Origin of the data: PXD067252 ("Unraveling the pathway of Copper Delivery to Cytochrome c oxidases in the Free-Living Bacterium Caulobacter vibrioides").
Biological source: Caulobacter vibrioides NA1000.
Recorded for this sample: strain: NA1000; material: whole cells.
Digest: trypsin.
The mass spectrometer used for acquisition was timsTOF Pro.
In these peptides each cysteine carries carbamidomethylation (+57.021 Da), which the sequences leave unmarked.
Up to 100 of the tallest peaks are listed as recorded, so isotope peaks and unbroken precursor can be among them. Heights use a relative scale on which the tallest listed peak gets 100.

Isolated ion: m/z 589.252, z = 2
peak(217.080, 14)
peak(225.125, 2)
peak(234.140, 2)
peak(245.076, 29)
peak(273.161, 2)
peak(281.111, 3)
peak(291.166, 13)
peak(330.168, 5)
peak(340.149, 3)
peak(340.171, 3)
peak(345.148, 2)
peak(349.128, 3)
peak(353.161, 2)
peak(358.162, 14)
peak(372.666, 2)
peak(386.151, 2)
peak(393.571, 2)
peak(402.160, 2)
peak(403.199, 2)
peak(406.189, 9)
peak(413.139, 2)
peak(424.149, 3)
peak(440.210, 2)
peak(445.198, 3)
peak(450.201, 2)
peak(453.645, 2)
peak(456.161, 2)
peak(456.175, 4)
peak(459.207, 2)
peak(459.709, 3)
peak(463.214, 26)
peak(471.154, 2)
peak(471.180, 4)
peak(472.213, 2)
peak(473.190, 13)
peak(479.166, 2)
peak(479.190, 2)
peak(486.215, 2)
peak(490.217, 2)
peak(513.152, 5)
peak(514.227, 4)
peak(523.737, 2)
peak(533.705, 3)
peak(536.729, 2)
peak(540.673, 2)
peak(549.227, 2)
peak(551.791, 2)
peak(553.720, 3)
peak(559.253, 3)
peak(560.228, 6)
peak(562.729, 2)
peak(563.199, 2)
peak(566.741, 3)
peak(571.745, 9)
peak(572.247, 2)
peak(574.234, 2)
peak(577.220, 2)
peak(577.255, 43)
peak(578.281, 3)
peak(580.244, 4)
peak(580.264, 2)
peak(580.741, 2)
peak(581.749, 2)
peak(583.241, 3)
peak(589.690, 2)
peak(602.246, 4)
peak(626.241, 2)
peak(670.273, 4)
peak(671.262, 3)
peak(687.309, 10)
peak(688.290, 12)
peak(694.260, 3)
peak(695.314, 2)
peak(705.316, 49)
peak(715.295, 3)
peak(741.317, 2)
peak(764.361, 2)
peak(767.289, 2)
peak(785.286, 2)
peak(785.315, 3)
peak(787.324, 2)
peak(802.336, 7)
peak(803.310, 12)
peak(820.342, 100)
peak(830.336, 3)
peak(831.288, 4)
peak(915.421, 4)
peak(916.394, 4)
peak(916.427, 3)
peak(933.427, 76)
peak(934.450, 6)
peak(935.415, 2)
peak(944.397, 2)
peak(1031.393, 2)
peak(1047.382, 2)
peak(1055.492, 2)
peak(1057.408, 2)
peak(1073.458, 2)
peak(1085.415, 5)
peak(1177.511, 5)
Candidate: DELDQNGDGSK [almost certain, 99%]
Theoretical neutral mass: 1176.4895 Da | Explained intensity: 72% | Bonds covered: 8 of 10 | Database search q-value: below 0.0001 | From protein: Glycosyltransferase (CCNA_00466, A0A0H3C5G9) | Location: 209-219 | Taxon: Caulobacter vibrioides | Observed mass: 1176.489 Da | Stretches of unproven order: D1-E2, G9-S10
Annotated peaks: a2 at 217.080 | b2 at 245.076 | y3-H2O at 273.161 | y3 at 291.166 | a3 at 330.168 | b3-H2O at 340.149 | y7(2+) at 353.161 | b3 at 358.162 | y8-NH3(2+) at 402.160 | y4 at 406.189 | y5-H2O at 445.198 | y5 at 463.214 | b4 at 473.190 | y6-H2O at 559.253 | y6-NH3 at 560.228 | y6 at 577.255 | precursor-H2O(2+) at 580.244 | precursor-H2O(2+) iso1 at 580.741 | b5-H2O at 583.241 | y7-H2O at 687.309 | y7-NH3 at 688.290 | y7 at 705.316 | b6 at 715.295 | y8-H2O at 802.336 | y8-NH3 at 803.310 | y8 at 820.342 | y9-H2O at 915.421 | y9-NH3 at 916.394 | y9-H2O iso1 at 916.427 | y9 at 933.427 | b10 at 1031.393